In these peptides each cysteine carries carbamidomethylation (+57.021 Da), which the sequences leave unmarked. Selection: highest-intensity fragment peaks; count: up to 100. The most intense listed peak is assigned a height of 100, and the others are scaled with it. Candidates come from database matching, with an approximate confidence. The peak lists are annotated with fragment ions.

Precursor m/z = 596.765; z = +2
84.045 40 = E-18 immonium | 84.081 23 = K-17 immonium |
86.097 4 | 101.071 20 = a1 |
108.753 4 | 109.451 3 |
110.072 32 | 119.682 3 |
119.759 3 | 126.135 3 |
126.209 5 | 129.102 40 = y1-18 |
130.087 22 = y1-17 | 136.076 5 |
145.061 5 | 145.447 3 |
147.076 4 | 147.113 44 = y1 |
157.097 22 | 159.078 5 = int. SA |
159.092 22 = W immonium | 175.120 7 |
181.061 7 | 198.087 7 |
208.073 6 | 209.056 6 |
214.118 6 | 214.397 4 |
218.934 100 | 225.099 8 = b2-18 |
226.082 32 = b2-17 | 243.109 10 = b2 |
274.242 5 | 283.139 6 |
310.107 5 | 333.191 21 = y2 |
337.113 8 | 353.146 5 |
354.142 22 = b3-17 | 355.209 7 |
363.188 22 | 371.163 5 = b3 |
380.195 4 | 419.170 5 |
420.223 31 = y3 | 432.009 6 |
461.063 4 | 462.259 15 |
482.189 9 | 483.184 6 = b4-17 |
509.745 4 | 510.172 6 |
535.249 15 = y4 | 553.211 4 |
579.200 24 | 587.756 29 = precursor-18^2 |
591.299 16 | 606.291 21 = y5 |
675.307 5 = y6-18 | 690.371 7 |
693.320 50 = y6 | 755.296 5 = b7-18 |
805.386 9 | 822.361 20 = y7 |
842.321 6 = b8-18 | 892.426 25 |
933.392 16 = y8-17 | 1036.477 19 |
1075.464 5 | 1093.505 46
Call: QNQESADSWK
P(correct): 0.99
Theoretical neutral mass: 1191.5156 Da
Intensity explained: 50%
Bond coverage: 8 of 9
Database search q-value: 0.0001
Organism: Drosophila melanogaster

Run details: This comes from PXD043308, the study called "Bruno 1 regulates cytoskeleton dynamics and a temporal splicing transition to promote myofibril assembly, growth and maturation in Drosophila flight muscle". The sample under study is from Drosophila melanogaster. Experimental condition: material: flight muscle. The proteins had been digested by trypsin. Data were collected with HCD fragmentation on Q Exactive HF.